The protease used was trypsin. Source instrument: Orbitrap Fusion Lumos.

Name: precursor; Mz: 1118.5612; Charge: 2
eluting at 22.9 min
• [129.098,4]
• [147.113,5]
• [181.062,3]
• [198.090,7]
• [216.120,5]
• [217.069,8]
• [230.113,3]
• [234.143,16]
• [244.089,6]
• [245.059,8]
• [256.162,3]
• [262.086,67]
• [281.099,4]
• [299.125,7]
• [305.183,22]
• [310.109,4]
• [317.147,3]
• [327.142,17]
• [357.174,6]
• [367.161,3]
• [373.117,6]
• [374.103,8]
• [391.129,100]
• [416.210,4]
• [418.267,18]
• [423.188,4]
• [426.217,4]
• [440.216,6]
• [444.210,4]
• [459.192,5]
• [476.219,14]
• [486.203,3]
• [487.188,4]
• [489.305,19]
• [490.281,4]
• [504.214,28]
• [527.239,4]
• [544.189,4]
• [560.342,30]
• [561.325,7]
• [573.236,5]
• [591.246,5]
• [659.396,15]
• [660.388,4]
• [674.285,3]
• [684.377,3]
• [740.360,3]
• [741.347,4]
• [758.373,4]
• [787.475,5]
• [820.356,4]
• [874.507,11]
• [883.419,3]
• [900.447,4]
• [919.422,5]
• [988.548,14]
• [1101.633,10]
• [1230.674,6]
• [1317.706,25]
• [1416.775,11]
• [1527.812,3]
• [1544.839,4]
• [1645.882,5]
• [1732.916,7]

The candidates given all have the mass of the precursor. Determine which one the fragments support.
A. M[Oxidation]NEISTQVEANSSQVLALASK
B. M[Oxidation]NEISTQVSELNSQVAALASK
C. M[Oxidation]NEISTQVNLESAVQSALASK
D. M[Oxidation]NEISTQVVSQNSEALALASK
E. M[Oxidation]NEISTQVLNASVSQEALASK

B, peptide M[Oxidation]NEISTQVSELNSQVAALASK. The b and y ions that match come to 16 for A, 22 for B, 17 for C, 16 for D and 16 for E.

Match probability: 99%
What each peak is: 391.129 -> b3, 262.086 -> b2, 560.342 -> y6, 504.214 -> b4, 1317.706 -> y13, 305.183 -> y3, 489.305 -> y5, 418.267 -> y4, 234.143 -> y2, 988.548 -> y10, 476.219 -> a4, 1416.775 -> y14, 874.507 -> y9, 1101.633 -> y11, 245.059 -> b2-NH3, 374.103 -> b3-NH3, 1732.916 -> y17, 198.090 -> b2-CH4SO, 440.216 -> b4-CH4SO, 1230.674 -> y12, 373.117 -> b3-H2O, 591.246 -> b5, 573.236 -> b5-H2O, 147.113 -> y1, 787.475 -> y8, 1645.882 -> y16, 919.422 -> b8, 820.356 -> b7, 487.188 -> b4-NH3, 1544.839 -> y15, 444.210 -> internal NEIS, 486.203 -> b4-H2O, 317.147 -> internal STQ, 1527.812 -> y15-NH3, 230.113 -> internal TQ, 674.285 -> b6-H2O